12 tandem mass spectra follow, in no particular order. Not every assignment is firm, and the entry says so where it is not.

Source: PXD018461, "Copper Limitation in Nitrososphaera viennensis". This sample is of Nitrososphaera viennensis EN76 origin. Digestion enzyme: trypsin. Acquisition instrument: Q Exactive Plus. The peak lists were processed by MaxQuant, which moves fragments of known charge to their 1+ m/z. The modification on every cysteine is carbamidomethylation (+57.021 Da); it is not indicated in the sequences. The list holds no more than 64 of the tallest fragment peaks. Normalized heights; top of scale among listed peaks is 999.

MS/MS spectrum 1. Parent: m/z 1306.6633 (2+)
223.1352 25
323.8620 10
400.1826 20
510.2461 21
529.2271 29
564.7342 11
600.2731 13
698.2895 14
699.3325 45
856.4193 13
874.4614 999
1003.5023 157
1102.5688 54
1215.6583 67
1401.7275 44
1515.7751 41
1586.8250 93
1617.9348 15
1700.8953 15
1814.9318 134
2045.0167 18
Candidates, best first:
1) AVVDGQEVDIANWLVEPPGLFMGR | 90%
Cleavages seen: 10 of 23
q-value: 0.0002
Measured neutral mass: 2611.312 Da
Residues the ladder does not order: A1-E7, D9-I10, P17-L20, F21-R24
Ion assignments:
223.1352 25 unassigned
323.8620 10 unassigned
400.1826 20 int(VDGQ)
510.2461 21 y4+
529.2271 29 unassigned
564.7342 11 unassigned
600.2731 13 unassigned
698.2895 14 unassigned
699.3325 45 b7+
856.4193 13 unassigned
874.4614 999 y8+
1003.5023 157 y9+
1102.5688 54 y10+
1215.6583 67 y11+
1401.7275 44 y12+
1515.7751 41 y13+
1586.8250 93 y14+
1617.9348 15 unassigned
1700.8953 15 unassigned
1814.9318 134 y16+
2045.0167 18 unassigned

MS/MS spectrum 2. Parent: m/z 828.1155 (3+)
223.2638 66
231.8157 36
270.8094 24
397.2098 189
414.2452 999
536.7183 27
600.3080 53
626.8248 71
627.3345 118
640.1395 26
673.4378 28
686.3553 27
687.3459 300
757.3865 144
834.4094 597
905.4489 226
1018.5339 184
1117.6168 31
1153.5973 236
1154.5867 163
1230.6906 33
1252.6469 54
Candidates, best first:
1) IATASNQAPAIDVLVLAFSADPAAR | 90%
Cleavages seen: 11 of 24
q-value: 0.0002
Measured neutral mass: 2481.325 Da
Residues the ladder does not order: I1-Q7, P9-D12, A20-D21, P22-R25
Ion assignments:
223.2638 66 unassigned
231.8157 36 unassigned
270.8094 24 unassigned
397.2098 189 int(PAID)
414.2452 999 y4+
536.7183 27 unassigned
600.3080 53 y6+
626.8248 71 unassigned
627.3345 118 unassigned
640.1395 26 unassigned
673.4378 28 unassigned
686.3553 27 b7+
687.3459 300 y7+
757.3865 144 b8+
834.4094 597 y8+
905.4489 226 y9+
1018.5339 184 y10+
1117.6168 31 y11+
1153.5973 236 b12+
1154.5867 163 unassigned
1230.6906 33 y12+
1252.6469 54 b13+

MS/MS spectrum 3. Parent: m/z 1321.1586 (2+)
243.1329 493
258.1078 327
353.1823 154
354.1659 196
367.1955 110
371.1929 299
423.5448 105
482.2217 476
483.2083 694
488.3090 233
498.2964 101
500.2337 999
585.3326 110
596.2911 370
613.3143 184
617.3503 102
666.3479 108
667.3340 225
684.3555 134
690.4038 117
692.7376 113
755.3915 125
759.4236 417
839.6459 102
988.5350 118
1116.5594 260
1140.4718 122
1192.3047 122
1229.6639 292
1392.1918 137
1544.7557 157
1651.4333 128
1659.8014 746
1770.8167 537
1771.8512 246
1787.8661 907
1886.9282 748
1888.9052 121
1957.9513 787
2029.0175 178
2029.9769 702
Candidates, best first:
1) QELEIAAVQDADEIELDAAELEVK | 99%
Cleavages seen: 14 of 23
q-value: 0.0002
Measured neutral mass: 2640.303 Da
Residues the ladder does not order: Q1-E2, A11-E13, E15-D17, L21-K24
Ion assignments:
243.1329 493 int(EL)
258.1078 327 b2+
353.1823 154 b3-H2O+
354.1659 196 b3-NH3+
367.1955 110 unassigned
371.1929 299 b3+
423.5448 105 unassigned
482.2217 476 b4-H2O+
483.2083 694 b4-NH3+
488.3090 233 y4+
498.2964 101 unassigned
500.2337 999 b4+
585.3326 110 unassigned
596.2911 370 b5-NH3+
613.3143 184 b5+
617.3503 102 y5+
666.3479 108 b6-H2O+
667.3340 225 b6-NH3+
684.3555 134 b6+
690.4038 117 unassigned
692.7376 113 unassigned
755.3915 125 b7+
759.4236 417 y7+
839.6459 102 unassigned
988.5350 118 unassigned
1116.5594 260 y10+
1140.4718 122 unassigned
1192.3047 122 unassigned
1229.6639 292 y11+
1392.1918 137 unassigned
1544.7557 157 y14+
1651.4333 128 unassigned
1659.8014 746 y15+
1770.8167 537 y16-NH3+
1771.8512 246 unassigned
1787.8661 907 y16+
1886.9282 748 y17+
1888.9052 121 unassigned
1957.9513 787 y18+
2029.0175 178 y19+
2029.9769 702 unassigned

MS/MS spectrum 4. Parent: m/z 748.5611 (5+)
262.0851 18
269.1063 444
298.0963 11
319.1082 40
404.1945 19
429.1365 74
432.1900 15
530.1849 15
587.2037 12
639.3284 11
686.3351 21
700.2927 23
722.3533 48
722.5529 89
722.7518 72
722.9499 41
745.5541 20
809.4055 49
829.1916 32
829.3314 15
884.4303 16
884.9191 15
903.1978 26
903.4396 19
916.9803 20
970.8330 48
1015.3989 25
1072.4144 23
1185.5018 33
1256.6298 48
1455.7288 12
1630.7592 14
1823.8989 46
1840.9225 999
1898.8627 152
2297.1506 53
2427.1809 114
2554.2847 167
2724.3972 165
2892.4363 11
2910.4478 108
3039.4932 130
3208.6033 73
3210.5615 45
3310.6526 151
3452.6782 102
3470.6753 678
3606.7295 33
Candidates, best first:
1) MHCTGLEGEGIKEIVEDARIEDRNHFEAMVPR | 90%
Cleavages seen: 15 of 31
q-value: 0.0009
Measured neutral mass: 3737.769 Da
Residues the ladder does not order: G8-E9, I14-D17, A18-E21, R23-R32
Ion assignments:
262.0851 18 int(CT)
269.1063 444 b2+
298.0963 11 int(HC)
319.1082 40 int(CTG)
404.1945 19 unassigned
429.1365 74 b3+
432.1900 15 int(CTGL)
530.1849 15 b4+
587.2037 12 b5+
639.3284 11 unassigned
686.3351 21 y11++
700.2927 23 b6+
722.3533 48 y31^5
722.5529 89 y31^5 13C
722.7518 72 y31^5 13C2
722.9499 41 y31^5 13C3
745.5541 20 unassigned
809.4055 49 y20+++
829.1916 32 unassigned
829.3314 15 b7+
884.4303 16 unassigned
884.9191 15 unassigned
903.1978 26 unassigned
903.4396 19 unassigned
916.9803 20 unassigned
970.8330 48 unassigned
1015.3989 25 b9+
1072.4144 23 b10+
1185.5018 33 b11+
1256.6298 48 y10+
1455.7288 12 y25++
1630.7592 14 unassigned
1823.8989 46 y15-NH3+
1840.9225 999 y15+
1898.8627 152 b17+
2297.1506 53 y19+
2427.1809 114 unassigned
2554.2847 167 y21+
2724.3972 165 y23+
2892.4363 11 y25-H2O+
2910.4478 108 y25+
3039.4932 130 y26+
3208.6033 73 unassigned
3210.5615 45 unassigned
3310.6526 151 y29+
3452.6782 102 y30-H2O+
3470.6753 678 y30+
3606.7295 33 unassigned

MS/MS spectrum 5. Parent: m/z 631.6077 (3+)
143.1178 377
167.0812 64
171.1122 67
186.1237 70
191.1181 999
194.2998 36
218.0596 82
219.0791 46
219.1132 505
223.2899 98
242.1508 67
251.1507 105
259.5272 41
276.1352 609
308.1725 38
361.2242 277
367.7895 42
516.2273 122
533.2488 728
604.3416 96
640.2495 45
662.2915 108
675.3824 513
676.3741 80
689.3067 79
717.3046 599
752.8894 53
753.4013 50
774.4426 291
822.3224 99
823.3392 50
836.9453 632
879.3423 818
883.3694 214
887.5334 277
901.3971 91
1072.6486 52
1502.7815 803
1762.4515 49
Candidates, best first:
1) LHDMGYPSIGCEPCTR | 90%
Cleavages seen: 7 of 15
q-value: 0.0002
Measured neutral mass: 1891.801 Da
Residues the ladder does not order: L1-H2, D3-Y6, P7-S8, P13-R16
Ion assignments:
143.1178 377 unassigned
167.0812 64 unassigned
171.1122 67 unassigned
186.1237 70 unassigned
191.1181 999 unassigned
194.2998 36 unassigned
218.0596 82 unassigned
219.0791 46 unassigned
219.1132 505 unassigned
223.2899 98 unassigned
242.1508 67 unassigned
251.1507 105 b2+
259.5272 41 unassigned
276.1352 609 unassigned
308.1725 38 unassigned
361.2242 277 unassigned
367.7895 42 unassigned
516.2273 122 y4-NH3+
533.2488 728 y4+
604.3416 96 unassigned
640.2495 45 unassigned
662.2915 108 y5+
675.3824 513 unassigned
676.3741 80 unassigned
689.3067 79 a6+
717.3046 599 b6+
752.8894 53 unassigned
753.4013 50 unassigned
774.4426 291 unassigned
822.3224 99 y6+
823.3392 50 unassigned
836.9453 632 unassigned
879.3423 818 y7+
883.3694 214 b8-H2O+
887.5334 277 unassigned
901.3971 91 b8+
1072.6486 52 unassigned
1502.7815 803 unassigned
1762.4515 49 unassigned

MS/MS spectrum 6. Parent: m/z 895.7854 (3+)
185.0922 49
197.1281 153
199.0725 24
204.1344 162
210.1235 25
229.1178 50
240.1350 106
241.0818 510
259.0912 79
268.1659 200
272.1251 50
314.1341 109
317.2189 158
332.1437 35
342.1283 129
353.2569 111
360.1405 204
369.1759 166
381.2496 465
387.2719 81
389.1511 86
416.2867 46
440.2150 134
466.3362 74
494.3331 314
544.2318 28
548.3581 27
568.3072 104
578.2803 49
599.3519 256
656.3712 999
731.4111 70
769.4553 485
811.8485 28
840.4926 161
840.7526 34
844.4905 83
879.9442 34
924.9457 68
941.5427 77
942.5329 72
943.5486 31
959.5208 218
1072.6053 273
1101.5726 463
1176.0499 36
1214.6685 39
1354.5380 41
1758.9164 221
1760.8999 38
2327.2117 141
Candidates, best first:
1) [Acetyl]-SETPAAEAKPGTTCAVIDIWEVLGK | 90%
Cleavages seen: 10 of 24
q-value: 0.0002
Measured neutral mass: 2684.334 Da
Residues the ladder does not order: S1-E2, P4-K9, P10-V16, W20-E21, G24-K25
Ion assignments:
185.0922 49 unassigned
197.1281 153 unassigned
199.0725 24 unassigned
204.1344 162 y2+
210.1235 25 unassigned
229.1178 50 unassigned
240.1350 106 int(PAA)
241.0818 510 b2-H2O+
259.0912 79 b2+
268.1659 200 unassigned
272.1251 50 int(AAE)
314.1341 109 unassigned
317.2189 158 y3+
332.1437 35 a3+
342.1283 129 b3-H2O+
353.2569 111 unassigned
360.1405 204 b3+
369.1759 166 int(PAAE)
381.2496 465 unassigned
387.2719 81 unassigned
389.1511 86 unassigned
416.2867 46 y4+
440.2150 134 int(PAAEA)
466.3362 74 unassigned
494.3331 314 unassigned
544.2318 28 unassigned
548.3581 27 unassigned
568.3072 104 int(PAAEAK)
578.2803 49 unassigned
599.3519 256 unassigned
656.3712 999 unassigned
731.4111 70 y6+
769.4553 485 unassigned
811.8485 28 unassigned
840.4926 161 unassigned
840.7526 34 unassigned
844.4905 83 y7+
879.9442 34 unassigned
924.9457 68 unassigned
941.5427 77 unassigned
942.5329 72 unassigned
943.5486 31 unassigned
959.5208 218 y8+
1072.6053 273 y9+
1101.5726 463 unassigned
1176.0499 36 unassigned
1214.6685 39 unassigned
1354.5380 41 unassigned
1758.9164 221 y16+
1760.8999 38 unassigned
2327.2117 141 unassigned

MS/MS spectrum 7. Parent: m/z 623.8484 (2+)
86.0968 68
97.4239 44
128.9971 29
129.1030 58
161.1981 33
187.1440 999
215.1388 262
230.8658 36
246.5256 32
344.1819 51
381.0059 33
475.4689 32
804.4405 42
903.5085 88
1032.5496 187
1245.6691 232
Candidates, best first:
1) TIEVDVVTDKK | 90%
Cleavages seen: 3 of 10
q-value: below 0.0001
Measured neutral mass: 1245.682 Da
Residues the ladder does not order: T1-I2, D5-K11
Ion assignments:
86.0968 68 imm(L/I)
97.4239 44 unassigned
128.9971 29 unassigned
129.1030 58 y1-H2O+
161.1981 33 unassigned
187.1440 999 a2+
215.1388 262 b2+
230.8658 36 unassigned
246.5256 32 unassigned
344.1819 51 b3+
381.0059 33 unassigned
475.4689 32 unassigned
804.4405 42 y7+
903.5085 88 y8+
1032.5496 187 y9+
1245.6691 232 unassigned

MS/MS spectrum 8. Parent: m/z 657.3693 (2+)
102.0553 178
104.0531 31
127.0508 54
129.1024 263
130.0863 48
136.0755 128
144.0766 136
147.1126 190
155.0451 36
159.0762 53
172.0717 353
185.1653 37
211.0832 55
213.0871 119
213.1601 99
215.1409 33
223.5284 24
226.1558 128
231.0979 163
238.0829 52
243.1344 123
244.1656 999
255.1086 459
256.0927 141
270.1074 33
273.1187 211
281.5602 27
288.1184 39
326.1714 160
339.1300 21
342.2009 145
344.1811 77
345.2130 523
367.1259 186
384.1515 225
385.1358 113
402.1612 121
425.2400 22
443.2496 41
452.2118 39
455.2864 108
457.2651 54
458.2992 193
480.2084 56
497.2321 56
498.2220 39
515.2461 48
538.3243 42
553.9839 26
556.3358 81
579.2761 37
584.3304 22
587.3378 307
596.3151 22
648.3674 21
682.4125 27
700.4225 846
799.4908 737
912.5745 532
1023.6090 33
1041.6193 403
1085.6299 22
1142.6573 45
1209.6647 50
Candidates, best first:
1) NGTELVIEITPK | 99%
Cleavages seen: 10 of 11
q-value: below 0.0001
Measured neutral mass: 1312.724 Da
Residues the ladder does not order: N1-G2
Ion assignments:
102.0553 178 imm(E)
104.0531 31 unassigned
127.0508 54 unassigned
129.1024 263 y1-H2O+
130.0863 48 y1-NH3+
136.0755 128 unassigned
144.0766 136 a2+
147.1126 190 y1+
155.0451 36 b2-NH3+
159.0762 53 int(GT)
172.0717 353 b2+
185.1653 37 int(LV-CO)
211.0832 55 unassigned
213.0871 119 int(TE-H2O)
213.1601 99 int(LV)
215.1409 33 int(IT)
223.5284 24 unassigned
226.1558 128 y2-H2O+
231.0979 163 int(TE)
238.0829 52 unassigned
243.1344 123 int(EL)
244.1656 999 y2+
255.1086 459 b3-H2O+
256.0927 141 b3-NH3+
270.1074 33 int(GTE-H2O)
273.1187 211 b3+
281.5602 27 unassigned
288.1184 39 int(GTE)
326.1714 160 int(TEL-H2O)
339.1300 21 unassigned
342.2009 145 y6-NH3++
344.1811 77 int(TEL)
345.2130 523 y3+
367.1259 186 unassigned
384.1515 225 b4-H2O+
385.1358 113 b4-NH3+
402.1612 121 b4+
425.2400 22 unassigned
443.2496 41 int(TELV)
452.2118 39 unassigned
455.2864 108 int(ELVI)
457.2651 54 int(IEIT)
458.2992 193 y4+
480.2084 56 unassigned
497.2321 56 b5-H2O+
498.2220 39 b5-NH3+
515.2461 48 b5+
538.3243 42 unassigned
553.9839 26 unassigned
556.3358 81 unassigned
579.2761 37 unassigned
584.3304 22 unassigned
587.3378 307 y5+
596.3151 22 unassigned
648.3674 21 precursor-H2O++
682.4125 27 y6-H2O+
700.4225 846 y6+
799.4908 737 y7+
912.5745 532 y8+
1023.6090 33 y9-H2O+
1041.6193 403 y9+
1085.6299 22 unassigned
1142.6573 45 y10+
1209.6647 50 unassigned

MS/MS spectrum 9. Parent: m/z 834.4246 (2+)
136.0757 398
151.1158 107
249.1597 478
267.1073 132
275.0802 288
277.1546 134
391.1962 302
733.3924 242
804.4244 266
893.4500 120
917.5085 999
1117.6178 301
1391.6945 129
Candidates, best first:
1) LYNCTVIATAGNKDK | 90%
Cleavages seen: 6 of 14
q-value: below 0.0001
Measured neutral mass: 1666.835 Da
Residues the ladder does not order: L1-Y2, T5-V6, T9-K15
Ion assignments:
136.0757 398 imm(Y)
151.1158 107 unassigned
249.1597 478 a2+
267.1073 132 unassigned
275.0802 288 int(NC)
277.1546 134 b2+
391.1962 302 b3+
733.3924 242 y7+
804.4244 266 y8+
893.4500 120 unassigned
917.5085 999 y9+
1117.6178 301 y11+
1391.6945 129 y13+

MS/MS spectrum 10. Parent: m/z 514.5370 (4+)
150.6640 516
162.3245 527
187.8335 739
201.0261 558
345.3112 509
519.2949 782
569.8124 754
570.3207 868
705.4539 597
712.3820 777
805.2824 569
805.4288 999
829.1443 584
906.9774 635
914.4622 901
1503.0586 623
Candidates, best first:
1) TPRPIKSKDDIDGLCIVK | 60%
Measured neutral mass: 2054.119 Da
Ion assignments:
150.6640 516 unassigned
162.3245 527 unassigned
187.8335 739 unassigned
201.0261 558 unassigned
345.3112 509 unassigned
519.2949 782 y4+
569.8124 754 b10++
570.3207 868 unassigned
705.4539 597 unassigned
712.3820 777 b13++
805.2824 569 unassigned
805.4288 999 unassigned
829.1443 584 unassigned
906.9774 635 unassigned
914.4622 901 unassigned
1503.0586 623 unassigned

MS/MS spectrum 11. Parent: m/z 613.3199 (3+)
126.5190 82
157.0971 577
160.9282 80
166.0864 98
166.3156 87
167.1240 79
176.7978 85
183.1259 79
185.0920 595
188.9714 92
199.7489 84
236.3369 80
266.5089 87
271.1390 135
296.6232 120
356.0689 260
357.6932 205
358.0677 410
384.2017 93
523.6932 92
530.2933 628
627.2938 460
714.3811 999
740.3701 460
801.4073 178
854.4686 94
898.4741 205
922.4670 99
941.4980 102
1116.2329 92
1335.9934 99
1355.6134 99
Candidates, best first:
1) FVHQDILSPSPSPSQAK | 90%
Cleavages seen: 7 of 16
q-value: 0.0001
Measured neutral mass: 1836.938 Da
Residues the ladder does not order: F1-H3, Q4-D5, L7-S8, P11-S12, P13-K17
Ion assignments:
126.5190 82 unassigned
157.0971 577 int(SP-CO)
160.9282 80 unassigned
166.0864 98 unassigned
166.3156 87 unassigned
167.1240 79 unassigned
176.7978 85 unassigned
183.1259 79 unassigned
185.0920 595 int(SP)
188.9714 92 unassigned
199.7489 84 unassigned
236.3369 80 unassigned
266.5089 87 unassigned
271.1390 135 unassigned
296.6232 120 unassigned
356.0689 260 unassigned
357.6932 205 y7++
358.0677 410 unassigned
384.2017 93 b3+
523.6932 92 unassigned
530.2933 628 y5+
627.2938 460 b5+
714.3811 999 y7+
740.3701 460 b6+
801.4073 178 y8+
854.4686 94 unassigned
898.4741 205 y9+
922.4670 99 b8-H2O+
941.4980 102 unassigned
1116.2329 92 unassigned
1335.9934 99 unassigned
1355.6134 99 unassigned

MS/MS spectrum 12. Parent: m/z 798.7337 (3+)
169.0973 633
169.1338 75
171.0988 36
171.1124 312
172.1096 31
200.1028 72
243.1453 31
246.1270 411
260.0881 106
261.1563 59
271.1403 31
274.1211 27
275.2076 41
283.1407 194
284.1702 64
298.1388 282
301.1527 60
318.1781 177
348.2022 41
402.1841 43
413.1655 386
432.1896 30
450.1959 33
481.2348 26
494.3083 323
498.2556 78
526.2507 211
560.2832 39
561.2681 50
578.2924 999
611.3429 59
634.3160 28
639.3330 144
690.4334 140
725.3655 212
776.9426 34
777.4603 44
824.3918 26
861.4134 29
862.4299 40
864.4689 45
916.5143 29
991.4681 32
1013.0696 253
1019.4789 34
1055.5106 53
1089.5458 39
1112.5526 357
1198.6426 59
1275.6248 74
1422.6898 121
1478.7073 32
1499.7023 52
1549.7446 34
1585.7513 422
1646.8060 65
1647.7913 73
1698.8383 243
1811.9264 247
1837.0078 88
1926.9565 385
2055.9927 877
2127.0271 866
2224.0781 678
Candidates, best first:
1) AVPAEDLLYFADRAHFPYGNK | 99%
Cleavages seen: 16 of 20
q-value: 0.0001
Measured neutral mass: 2393.179 Da
Residues the ladder does not order: A1-V2, A11-D12, R13-A14, N20-K21
Ion assignments:
169.0973 633 int(PA)
169.1338 75 unassigned
171.0988 36 unassigned
171.1124 312 b2+
172.1096 31 unassigned
200.1028 72 unassigned
243.1453 31 y2-H2O+
246.1270 411 unassigned
260.0881 106 unassigned
261.1563 59 y2+
271.1403 31 unassigned
274.1211 27 unassigned
275.2076 41 unassigned
283.1407 194 unassigned
284.1702 64 unassigned
298.1388 282 int(PAE)
301.1527 60 y3-NH3+
318.1781 177 y3+
348.2022 41 unassigned
402.1841 43 unassigned
413.1655 386 int(PAED)
432.1896 30 int(PYGN)
450.1959 33 unassigned
481.2348 26 y4+
494.3083 323 unassigned
498.2556 78 unassigned
526.2507 211 int(PAEDL)
560.2832 39 unassigned
561.2681 50 y5-NH3+
578.2924 999 y5+
611.3429 59 unassigned
634.3160 28 unassigned
639.3330 144 int(PAEDLL)
690.4334 140 unassigned
725.3655 212 y6+
776.9426 34 unassigned
777.4603 44 unassigned
824.3918 26 unassigned
861.4134 29 unassigned
862.4299 40 y7+
864.4689 45 unassigned
916.5143 29 unassigned
991.4681 32 unassigned
1013.0696 253 unassigned
1019.4789 34 unassigned
1055.5106 53 y18-NH3++
1089.5458 39 y9+
1112.5526 357 y19++
1198.6426 59 unassigned
1275.6248 74 y11+
1422.6898 121 y12+
1478.7073 32 unassigned
1499.7023 52 unassigned
1549.7446 34 unassigned
1585.7513 422 y13+
1646.8060 65 unassigned
1647.7913 73 unassigned
1698.8383 243 y14+
1811.9264 247 y15+
1837.0078 88 unassigned
1926.9565 385 y16+
2055.9927 877 y17+
2127.0271 866 y18+
2224.0781 678 y19+